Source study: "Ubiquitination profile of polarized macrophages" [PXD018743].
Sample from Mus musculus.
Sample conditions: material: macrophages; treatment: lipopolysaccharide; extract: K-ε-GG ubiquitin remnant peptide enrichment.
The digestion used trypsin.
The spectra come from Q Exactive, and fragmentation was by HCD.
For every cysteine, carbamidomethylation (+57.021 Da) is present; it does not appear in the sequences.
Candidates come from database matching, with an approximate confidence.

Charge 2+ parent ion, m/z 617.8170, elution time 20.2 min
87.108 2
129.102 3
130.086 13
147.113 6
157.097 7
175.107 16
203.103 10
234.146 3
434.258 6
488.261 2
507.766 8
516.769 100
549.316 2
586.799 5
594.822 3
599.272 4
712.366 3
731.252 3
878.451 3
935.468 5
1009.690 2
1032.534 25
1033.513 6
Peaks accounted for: 147.113 (y1), 234.146 (y2), 434.258 (y4), 878.451 (y7), 935.468 (y8), 1032.534 (y9), 516.769 (y9++), 203.103 (b2), 129.102 (y1-H2O), 130.086 (y1-NH3), 507.766 (y9-H2O++), 175.107 (a2), 712.366 (internal PGSK[GG]DL)
Peptide call: TTPGSK[GG]DLSSK
Match confidence: 0.99
Close rivals: none found
Mass error: -0.5 ppm
Matched intensity: 85%
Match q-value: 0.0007
Organism: Mus musculus
Observed mass: 1233.619 Da
Residues the ladder does not order: S5-D7, L8-S9